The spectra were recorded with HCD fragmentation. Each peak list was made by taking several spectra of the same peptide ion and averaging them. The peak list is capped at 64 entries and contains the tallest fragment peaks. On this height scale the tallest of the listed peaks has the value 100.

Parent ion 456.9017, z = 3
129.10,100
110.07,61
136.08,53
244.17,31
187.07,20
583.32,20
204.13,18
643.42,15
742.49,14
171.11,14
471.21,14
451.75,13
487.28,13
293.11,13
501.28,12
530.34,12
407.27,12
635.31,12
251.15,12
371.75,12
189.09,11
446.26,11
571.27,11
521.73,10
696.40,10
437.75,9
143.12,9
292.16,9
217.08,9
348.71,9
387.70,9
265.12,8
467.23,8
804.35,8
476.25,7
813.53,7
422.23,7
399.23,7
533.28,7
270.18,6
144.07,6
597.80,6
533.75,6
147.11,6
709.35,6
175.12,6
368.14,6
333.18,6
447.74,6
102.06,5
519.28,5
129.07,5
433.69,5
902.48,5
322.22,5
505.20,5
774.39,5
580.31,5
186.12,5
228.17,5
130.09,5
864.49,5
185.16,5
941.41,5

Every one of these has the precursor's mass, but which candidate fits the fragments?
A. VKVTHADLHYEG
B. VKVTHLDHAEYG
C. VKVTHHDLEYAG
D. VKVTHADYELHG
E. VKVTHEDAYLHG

VKVTHADLHYEG, listed as A. Looking at matched b and y ions, we get 11 for A, 9 for B, 7 for C, 7 for D and 7 for E.

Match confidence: very high
Matched peaks:
y3 +YEG	368.14
y4 +H	505.20
y7 +ADL	804.35
y8 +H	941.41
y8++	471.21
y9++ +T	521.73
y10++ +V	571.27
y11++ +K	635.31
b2 +VK	228.17
b8	864.49
b9++ +H	501.28
y2-H2O	187.07
imm E	102.06
imm H	110.07
imm Y	136.08